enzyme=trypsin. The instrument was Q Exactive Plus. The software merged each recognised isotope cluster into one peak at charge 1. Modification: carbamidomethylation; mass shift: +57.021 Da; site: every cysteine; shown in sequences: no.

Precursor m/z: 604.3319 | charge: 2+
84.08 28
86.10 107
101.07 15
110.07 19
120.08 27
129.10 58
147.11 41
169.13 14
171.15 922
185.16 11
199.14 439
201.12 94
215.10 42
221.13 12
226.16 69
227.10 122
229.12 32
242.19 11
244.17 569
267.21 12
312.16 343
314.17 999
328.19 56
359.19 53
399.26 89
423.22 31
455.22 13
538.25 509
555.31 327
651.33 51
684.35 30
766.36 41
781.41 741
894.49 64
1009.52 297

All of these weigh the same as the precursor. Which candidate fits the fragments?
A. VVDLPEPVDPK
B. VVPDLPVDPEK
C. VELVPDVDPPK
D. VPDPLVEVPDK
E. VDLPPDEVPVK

Chosen: A (VVDLPEPVDPK).

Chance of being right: 0.99
Fragment ions: b(3) at 314.17; a(2) at 171.15; y(7) at 781.41; y(2) at 244.17; int PEPVD at 538.25; b(2) at 199.14; int PVD at 312.16; y(5) at 555.31; y(9) at 1009.52; int PE at 227.10; L/I immonium at 86.10; int DL-CO at 201.12; y(2)-H2O at 226.16; y(8) at 894.49; y(1)-H2O at 129.10; int VDL at 328.19; y(3) at 359.19; int VD at 215.10; y(1) at 147.11; int DL at 229.12; int PEPV at 423.22; y(6) at 684.35; K-NH3 immonium at 84.08; int DLPE at 455.22